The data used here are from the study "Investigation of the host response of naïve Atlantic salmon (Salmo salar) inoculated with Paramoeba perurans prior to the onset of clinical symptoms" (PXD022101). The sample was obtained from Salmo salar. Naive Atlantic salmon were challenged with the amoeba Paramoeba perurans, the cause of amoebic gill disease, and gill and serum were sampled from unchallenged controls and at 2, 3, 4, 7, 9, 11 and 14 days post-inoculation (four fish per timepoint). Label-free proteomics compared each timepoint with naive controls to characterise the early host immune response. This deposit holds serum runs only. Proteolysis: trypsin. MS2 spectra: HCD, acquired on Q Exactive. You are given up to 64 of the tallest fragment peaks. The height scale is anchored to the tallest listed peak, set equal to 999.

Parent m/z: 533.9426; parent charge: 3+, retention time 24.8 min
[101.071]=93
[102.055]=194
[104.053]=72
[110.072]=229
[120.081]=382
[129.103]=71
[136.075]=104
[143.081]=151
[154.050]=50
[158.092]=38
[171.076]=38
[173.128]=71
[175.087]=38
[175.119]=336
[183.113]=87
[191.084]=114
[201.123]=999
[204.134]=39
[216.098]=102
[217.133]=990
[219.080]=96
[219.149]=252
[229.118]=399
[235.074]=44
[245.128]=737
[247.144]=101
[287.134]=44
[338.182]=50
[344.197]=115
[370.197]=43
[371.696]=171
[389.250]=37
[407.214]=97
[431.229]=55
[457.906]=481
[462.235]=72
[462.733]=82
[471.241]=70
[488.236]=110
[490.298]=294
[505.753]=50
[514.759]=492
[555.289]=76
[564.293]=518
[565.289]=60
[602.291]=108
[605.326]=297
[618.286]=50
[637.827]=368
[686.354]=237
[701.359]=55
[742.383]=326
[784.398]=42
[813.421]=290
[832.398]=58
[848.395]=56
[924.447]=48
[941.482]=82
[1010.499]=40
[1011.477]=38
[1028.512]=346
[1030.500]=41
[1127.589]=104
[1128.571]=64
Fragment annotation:
y1	175.119
y3	389.250
y4	490.298
y5	605.326
y6	742.383
y6++	371.696
y7	813.421
y7++	407.214
y8	941.482
y8++	471.241
y9	1028.512
y9++	514.759
y10	1127.589
y10++	564.293
y11++	637.827
y12++	686.354
y12+++	457.906
b2	229.118
y1-NH3	158.092
y8-NH3	924.447
y8-H2O++	462.235
y8-NH3++	462.733
y9-H2O	1010.499
y9-NH3	1011.477
y9-H2O++	505.753
y10-H2O++	555.289
a2	201.123
int(SQ)	216.098
int(PF-CO)	217.133
int(FV-CO)	219.149
int(PF)	245.128
int(FV)	247.144
int(SQA)	287.134
int(PFV)	344.197
int(PFVS)	431.229
Q immonium	101.071
E immonium	102.055
H immonium	110.072
F immonium	120.081
Ranking:
  VEPFVSQAHDTTIR 99%
Explained intensity: 85% | Source protein: Apolipoprotein Eb (apoeb, A0A1S3N6Y0) | Neutral mass: 1598.806 Da | Residues the ladder does not order: V1-E2, T12-I13